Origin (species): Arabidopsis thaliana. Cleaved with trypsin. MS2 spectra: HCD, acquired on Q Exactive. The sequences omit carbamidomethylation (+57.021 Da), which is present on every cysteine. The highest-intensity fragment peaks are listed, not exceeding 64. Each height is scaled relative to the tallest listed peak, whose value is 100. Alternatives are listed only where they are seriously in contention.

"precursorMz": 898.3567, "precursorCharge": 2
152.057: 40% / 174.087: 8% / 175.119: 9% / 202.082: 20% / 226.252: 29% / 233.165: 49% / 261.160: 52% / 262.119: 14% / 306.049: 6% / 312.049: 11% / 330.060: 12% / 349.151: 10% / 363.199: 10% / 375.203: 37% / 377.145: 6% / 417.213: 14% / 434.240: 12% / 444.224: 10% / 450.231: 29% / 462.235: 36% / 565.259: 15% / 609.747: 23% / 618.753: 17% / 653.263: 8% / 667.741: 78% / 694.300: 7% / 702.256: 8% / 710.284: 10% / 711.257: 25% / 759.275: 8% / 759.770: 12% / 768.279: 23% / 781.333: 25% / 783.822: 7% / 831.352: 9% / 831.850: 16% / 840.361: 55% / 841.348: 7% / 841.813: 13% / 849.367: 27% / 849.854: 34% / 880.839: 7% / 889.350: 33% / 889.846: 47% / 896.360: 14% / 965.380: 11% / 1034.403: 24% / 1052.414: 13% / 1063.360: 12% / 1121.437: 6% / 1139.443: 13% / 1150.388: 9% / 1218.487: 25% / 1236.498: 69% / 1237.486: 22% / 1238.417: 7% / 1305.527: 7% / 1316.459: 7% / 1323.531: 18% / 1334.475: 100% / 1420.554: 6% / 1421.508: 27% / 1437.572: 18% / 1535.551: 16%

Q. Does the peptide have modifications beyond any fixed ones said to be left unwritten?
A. Yep: phosphorylation on S8.

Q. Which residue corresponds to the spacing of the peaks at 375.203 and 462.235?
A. The peaks are 87.032 apart, matching serine (S) with residue mass 87.032.

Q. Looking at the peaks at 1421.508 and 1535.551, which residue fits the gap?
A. Here the gap is 114.043, a match for asparagine (N) with its residue mass of 114.043.

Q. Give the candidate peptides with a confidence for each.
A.
1. IFNSPSSS[Phospho]DSEDSSTR, 0.98

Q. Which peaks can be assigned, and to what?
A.
int(NS-CO) 174.09
y1 175.12
int(NS) 202.08
a2 233.17
b2 261.16
int(FN) 262.12
int(FNS) 349.15
y3 363.20
b3 375.20
a4 434.24
b4-H2O 444.22
y4 450.23
b4 462.24
y5 565.26
y12-H3PO4++ 618.75
y12++ 667.74
y6 694.30
y13-H2O++ 702.26
y13++ 711.26
y14-H2O++ 759.28
y14-NH3++ 759.77
y14++ 768.28
y7 781.33
y15++ 841.81
precursor-H3PO4++ 849.37
precursor-H2O++ 889.35
precursor-NH3++ 889.85
y8 896.36
y9-H3PO4 965.38
y10-H3PO4 1052.41
y9 1063.36
y11-H3PO4 1139.44
y10 1150.39
y12-H3PO4 1236.50
y12-H2O 1316.46
y13-H3PO4 1323.53
y12 1334.48
y13 1421.51
y14-H3PO4 1437.57
y14 1535.55